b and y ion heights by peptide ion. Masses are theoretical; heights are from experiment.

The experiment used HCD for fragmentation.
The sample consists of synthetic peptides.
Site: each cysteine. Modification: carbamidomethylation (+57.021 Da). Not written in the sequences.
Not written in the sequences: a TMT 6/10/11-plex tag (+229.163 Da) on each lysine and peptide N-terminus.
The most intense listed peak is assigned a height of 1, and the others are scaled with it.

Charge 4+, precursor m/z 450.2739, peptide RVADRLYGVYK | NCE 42
<peaks>
193.639 : 0.12 b_1++
270.173 : 0.02 y_2++
276.506 : 0.13 b_5+++
278.692 : 0.02 b_3++
314.201 : 0.02 b_6+++
336.206 : 0.30 b_4++
368.556 : 0.02 b_7+++
376.276 : 1.00 y_1+
386.271 : 0.06 b_1+
387.563 : 0.10 b_8+++
414.256 : 0.08 b_5++
420.586 : 0.03 b_9+++
470.798 : 0.02 b_6++
474.940 : 0.02 b_10+++
539.339 : 0.82 y_2+
552.330 : 0.08 b_7++
556.377 : 0.01 b_3+
564.342 : 0.04 y_7++
580.841 : 0.31 b_8++
621.856 : 0.08 y_8++
630.375 : 0.09 b_9++
638.407 : 0.05 y_3+
657.374 : 0.04 y_9++
671.404 : 0.12 b_4+
695.429 : 0.08 y_4+
706.909 : 0.03 y_10++
711.906 : 0.06 b_10++
858.492 : 0.03 y_5+
</peaks>

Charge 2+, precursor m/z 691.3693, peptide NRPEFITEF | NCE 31
<peaks>
166.086 : 0.12 y_1+
363.708 : 0.18 b_4++
437.243 : 0.18 b_5++
493.785 : 0.21 b_6++
500.314 : 0.11 b_2+
544.309 : 0.35 b_7++
608.830 : 1.00 b_8++
873.478 : 0.10 b_5+
986.562 : 0.13 b_6+
1087.610 : 0.12 b_7+
1216.652 : 0.07 b_8+
</peaks>

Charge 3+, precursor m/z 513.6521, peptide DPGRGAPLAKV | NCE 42
<peaks>
328.190 : 0.06 b_4++
345.197 : 0.94 b_1+
356.701 : 0.04 b_5++
378.763 : 0.05 y_5++
392.219 : 0.03 b_6++
440.746 : 0.02 b_7++
442.250 : 0.01 b_2+
475.344 : 0.13 y_2+
497.288 : 0.03 b_8++
499.271 : 0.06 b_3+
520.843 : 0.02 y_8++
532.806 : 0.03 b_9++
546.381 : 0.25 y_3+
549.353 : 0.03 y_9++
597.880 : 1.00 y_10++
659.465 : 0.11 y_4+
756.518 : 0.19 y_5+
783.431 : 0.01 b_6+
827.555 : 0.02 y_6+
884.577 : 0.03 y_7+
1064.605 : 0.02 b_9+
</peaks>

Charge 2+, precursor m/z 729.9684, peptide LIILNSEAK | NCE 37
<peaks>
343.254 : 1.00 b_1+
376.276 : 0.30 y_1+
447.313 : 0.39 y_2+
456.338 : 0.93 b_2+
569.422 : 0.61 b_3+
576.355 : 0.12 y_3+
663.387 : 0.24 y_4+
682.506 : 0.27 b_4+
777.430 : 0.38 y_5+
796.549 : 0.15 b_5+
883.581 : 0.07 b_6+
890.514 : 0.41 y_6+
1003.599 : 0.32 y_7+
1012.624 : 0.11 b_7+
1083.661 : 0.05 b_8+
1116.683 : 0.22 y_8+
</peaks>

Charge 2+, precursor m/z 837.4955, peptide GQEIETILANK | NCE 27
<peaks>
287.192 : 0.28 b_1+
376.276 : 0.71 y_1+
415.250 : 0.41 b_2+
490.319 : 0.78 y_2+
544.293 : 1.00 b_3+
561.356 : 0.94 y_3+
657.377 : 0.54 b_4+
674.440 : 0.85 y_4+
786.419 : 0.62 b_5+
787.524 : 0.18 y_5+
887.467 : 0.44 b_6+
1000.551 : 0.41 b_7+
1017.614 : 0.38 y_7+
1113.635 : 0.32 b_8+
1130.698 : 0.22 y_8+
1184.672 : 0.19 b_9+
1259.741 : 0.07 y_9+
</peaks>

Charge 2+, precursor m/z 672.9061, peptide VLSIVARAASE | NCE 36
<peaks>
148.060 : 0.39 y_1+
235.092 : 0.30 y_2+
329.239 : 1.00 b_1+
377.167 : 0.03 y_4+
442.323 : 0.37 b_2+
484.826 : 0.48 b_7++
520.345 : 0.09 b_8++
529.355 : 0.27 b_3+
533.268 : 0.06 y_5+
555.863 : 0.13 b_9++
599.379 : 0.26 b_10++
604.305 : 0.12 y_6+
642.439 : 0.39 b_4+
703.373 : 0.18 y_7+
741.507 : 0.37 b_5+
812.544 : 0.16 b_6+
816.457 : 0.13 y_8+
903.489 : 0.40 y_9+
1016.573 : 0.64 y_10+
</peaks>

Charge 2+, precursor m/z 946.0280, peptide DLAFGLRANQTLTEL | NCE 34
<peaks>
345.197 : 1.00 b_1+
362.192 : 0.05 y_3+
458.281 : 0.45 b_2+
501.800 : 0.14 b_7++
529.318 : 0.59 b_3+
594.340 : 0.14 b_9++
658.370 : 0.27 b_10++
676.387 : 0.27 b_4+
708.893 : 0.68 b_11++
733.408 : 0.18 b_5+
765.435 : 0.68 b_12++
815.959 : 0.64 b_13++
846.492 : 0.23 b_6+
880.481 : 0.95 b_14++
1073.630 : 0.09 b_8+
1187.673 : 0.09 b_9+
1215.669 : 0.18 y_11+
1362.738 : 0.18 y_12+
1416.780 : 0.09 b_11+
1433.775 : 0.18 y_13+
1546.859 : 0.32 y_14+
</peaks>

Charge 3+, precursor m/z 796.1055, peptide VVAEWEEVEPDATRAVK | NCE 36
<peaks>
329.239 : 0.33 b_1+
376.276 : 1.00 y_1+
428.307 : 0.17 b_2+
437.787 : 0.58 y_6++
499.344 : 0.17 b_3+
543.827 : 0.50 y_8++
546.381 : 0.17 y_3+
628.387 : 0.33 b_4+
786.925 : 0.33 y_12++
814.466 : 0.17 b_5+
879.965 : 0.17 y_13++
943.509 : 0.17 b_6+
980.005 : 0.17 y_15++
1029.539 : 0.33 y_16++
1072.551 : 0.33 b_7+
1086.647 : 0.25 y_8+
1215.689 : 0.17 y_9+
1300.662 : 0.17 b_9+
</peaks>

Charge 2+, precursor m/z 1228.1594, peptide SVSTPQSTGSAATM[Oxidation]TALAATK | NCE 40
<peaks>
317.202 : 0.66 b_1+
376.276 : 1.00 y_1+
416.271 : 0.66 b_2+
477.323 : 0.49 y_2+
503.303 : 0.98 b_3+
548.361 : 0.62 y_3+
604.350 : 0.96 b_4+
619.398 : 0.55 y_4+
732.482 : 0.33 y_5+
803.519 : 0.50 y_6+
829.462 : 0.21 b_6+
904.567 : 0.23 y_7+
916.494 : 0.16 b_7+
1017.541 : 0.14 b_8+
1074.563 : 0.09 b_9+
1161.595 : 0.17 b_10+
1232.632 : 0.20 b_11+
1303.669 : 0.15 b_12+
</peaks>

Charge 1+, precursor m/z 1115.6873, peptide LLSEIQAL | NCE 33
<peaks>
331.198 : 0.02 y_3+
343.254 : 0.36 b_1+
456.338 : 0.36 b_2+
543.370 : 0.23 b_3+
672.413 : 1.00 b_4+
785.497 : 0.53 b_5+
913.556 : 0.52 b_6+
984.593 : 0.28 b_7+
</peaks>

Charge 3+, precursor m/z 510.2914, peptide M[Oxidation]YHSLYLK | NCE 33
<peaks>
326.715 : 0.03 y_3++
339.168 : 0.51 b_3++
376.276 : 0.83 y_1+
377.206 : 0.05 b_1+
382.684 : 0.84 b_4++
439.226 : 0.25 b_5++
489.360 : 0.87 y_2+
495.303 : 0.03 y_6++
520.757 : 0.13 b_6++
540.269 : 0.13 b_2+
576.834 : 0.02 y_7++
652.423 : 1.00 y_3+
677.328 : 0.10 b_3+
764.360 : 0.05 b_4+
765.507 : 0.27 y_4+
852.539 : 0.20 y_5+
877.444 : 0.03 b_5+
</peaks>

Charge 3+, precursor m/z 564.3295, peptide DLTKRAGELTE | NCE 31
<peaks>
148.060 : 0.48 y_1+
249.108 : 0.65 y_2+
345.197 : 0.70 b_1+
362.192 : 0.07 y_3+
458.281 : 0.17 b_2+
458.797 : 0.17 b_4++
536.848 : 0.19 b_5++
559.329 : 0.41 b_3+
566.830 : 0.09 y_8++
617.354 : 0.13 y_9++
665.398 : 0.22 b_8++
673.896 : 1.00 y_10++
721.940 : 0.24 b_9++
</peaks>

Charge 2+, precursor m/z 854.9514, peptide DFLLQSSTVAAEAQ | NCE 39
<peaks>
147.076 : 0.51 y_1+
218.114 : 0.32 y_2+
345.197 : 0.24 b_1+
347.156 : 0.01 y_3+
492.266 : 0.33 b_2+
605.350 : 1.00 b_3+
718.434 : 0.82 b_4+
846.492 : 0.49 b_5+
933.524 : 0.20 b_6+
1020.556 : 0.10 b_7+
1121.604 : 0.09 b_8+
1220.672 : 0.03 b_9+
1291.710 : 0.04 b_10+
</peaks>

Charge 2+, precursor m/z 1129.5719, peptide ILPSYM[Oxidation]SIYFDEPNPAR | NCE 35
<peaks>
175.119 : 0.10 y_1+
343.209 : 0.09 y_3+
343.254 : 1.00 b_1+
456.338 : 0.79 b_2+
553.391 : 0.02 b_3+
554.305 : 0.51 y_5+
640.423 : 0.08 b_4+
683.347 : 0.59 y_6+
798.374 : 0.03 y_7+
803.486 : 0.08 b_5+
945.442 : 0.05 y_8+
950.522 : 0.01 b_6+
1037.554 : 0.02 b_7+
1108.506 : 0.11 y_9+
1150.638 : 0.01 b_8+
1221.590 : 0.08 y_10+
1308.622 : 0.10 y_11+
1575.797 : 0.01 b_11+
1802.805 : 0.05 y_15+
</peaks>